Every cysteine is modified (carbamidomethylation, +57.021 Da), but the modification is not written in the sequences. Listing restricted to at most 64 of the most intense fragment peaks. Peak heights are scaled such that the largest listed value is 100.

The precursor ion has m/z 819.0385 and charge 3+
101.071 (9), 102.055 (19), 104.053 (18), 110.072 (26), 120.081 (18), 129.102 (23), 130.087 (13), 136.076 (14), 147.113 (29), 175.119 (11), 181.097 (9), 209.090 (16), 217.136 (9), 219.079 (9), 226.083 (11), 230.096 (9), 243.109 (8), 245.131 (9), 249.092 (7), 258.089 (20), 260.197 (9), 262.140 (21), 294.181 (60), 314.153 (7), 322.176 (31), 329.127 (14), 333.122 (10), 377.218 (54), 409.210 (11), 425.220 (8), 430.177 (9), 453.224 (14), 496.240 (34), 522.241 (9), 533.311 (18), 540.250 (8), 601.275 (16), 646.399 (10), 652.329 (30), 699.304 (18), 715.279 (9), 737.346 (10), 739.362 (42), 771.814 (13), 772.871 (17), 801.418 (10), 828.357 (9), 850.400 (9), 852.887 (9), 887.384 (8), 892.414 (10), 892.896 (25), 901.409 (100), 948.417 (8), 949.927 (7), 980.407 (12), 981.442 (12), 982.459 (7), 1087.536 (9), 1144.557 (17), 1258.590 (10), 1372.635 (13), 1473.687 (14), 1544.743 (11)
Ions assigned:
| m/z | ion |
|---|---|
| 147.113 | y1 +K |
| 260.197 | y2 +I |
| 533.311 | y4 +CL |
| 646.399 | y5 +L |
| 1087.536 | y9 |
| 1144.557 | y10 +G |
| 1258.590 | y11 +N |
| 1372.635 | y12 +N |
| 1473.687 | y13 +T |
| 737.346 | y13^2+ |
| 1544.743 | y14 +A |
| 772.871 | y14^2+ |
| 852.887 | y15^2+ +C |
| 901.409 | y16^2+ +P |
| 209.090 | b2 +(pyro)-QP |
| 322.176 | b3 +I |
| 453.224 | b4 +M |
| 540.250 | b5 +S |
| 129.102 | y1-H2O |
| 130.087 | y1-NH3 |
| 892.414 | y16-H2O^2+ |
| 892.896 | y16-NH3^2+ |
| 949.927 | y17-NH3^2+ |
| 522.241 | b5-H2O |
| 181.097 | a2 |
| 294.181 | a3 |
| 425.220 | a4 |
| 217.136 | int(IM-CO) |
| 219.079 | int(MS) |
| 230.096 | int(PC-CO) |
| 245.131 | int(IM) |
| 258.089 | int(PC) |
| 329.127 | int(PCA) |
| 333.122 | int(MSN) |
| 430.177 | int(MSNP) |
| 101.071 | imm(Q) |
| 104.053 | imm(M) |
| 110.072 | imm(H) |
Top candidate: (pyro)-QPIMSNPCATNNGGCSHLCLIK
Assignment confidence: 99%
Lower-ranked matches: n/a
Mods: cyclisation to pyroglutamate on the N-terminus
Backbone bonds with an ion: 16 of 21
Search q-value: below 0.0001
Source protein: Low-density lipoprotein receptor-related protein 2 (Lrp2, A2ARV4)
Location: 3464-3485
Neutral mass: 2454.094 Da
Stretches of unproven order: Q1-P2, G14-H17, C19-L20

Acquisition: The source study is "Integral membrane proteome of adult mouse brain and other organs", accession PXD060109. Organism: Mus musculus. The proteins were cleaved with trypsin.